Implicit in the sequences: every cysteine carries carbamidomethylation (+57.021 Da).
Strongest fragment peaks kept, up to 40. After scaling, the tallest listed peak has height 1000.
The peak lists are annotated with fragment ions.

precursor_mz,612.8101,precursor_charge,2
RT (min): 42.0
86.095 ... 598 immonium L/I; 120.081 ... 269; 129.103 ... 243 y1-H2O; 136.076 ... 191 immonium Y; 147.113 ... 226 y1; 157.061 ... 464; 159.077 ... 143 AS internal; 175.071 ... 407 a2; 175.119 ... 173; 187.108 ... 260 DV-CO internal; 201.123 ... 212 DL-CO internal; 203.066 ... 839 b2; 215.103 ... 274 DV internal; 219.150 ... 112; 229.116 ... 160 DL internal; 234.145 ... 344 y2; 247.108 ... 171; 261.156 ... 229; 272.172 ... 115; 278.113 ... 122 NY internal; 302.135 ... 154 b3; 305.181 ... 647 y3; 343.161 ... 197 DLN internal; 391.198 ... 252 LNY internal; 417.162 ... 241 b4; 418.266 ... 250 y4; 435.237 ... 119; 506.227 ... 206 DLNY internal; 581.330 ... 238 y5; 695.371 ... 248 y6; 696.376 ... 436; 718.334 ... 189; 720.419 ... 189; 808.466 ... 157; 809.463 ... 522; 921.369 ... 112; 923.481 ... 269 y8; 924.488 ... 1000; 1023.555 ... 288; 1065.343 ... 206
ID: SDVDLNYIASK (confidence 99%)
Mods: none
Elemental formula: C53H85N13O20
Measured neutral mass: 1223.606 Da
Cleavage: one end was not made by the enzyme

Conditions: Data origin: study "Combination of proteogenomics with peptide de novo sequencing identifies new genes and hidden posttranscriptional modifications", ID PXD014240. Sample source (organism): Sordaria macrospora. Experimental condition: strain: R19027 (wild type); genotype: wild type; genome: PRJNA391581; material: mycelium; time: 7 days; medium: BMM liquid medium; method: trypsin digestion, pH 8. Cleaved with trypsin.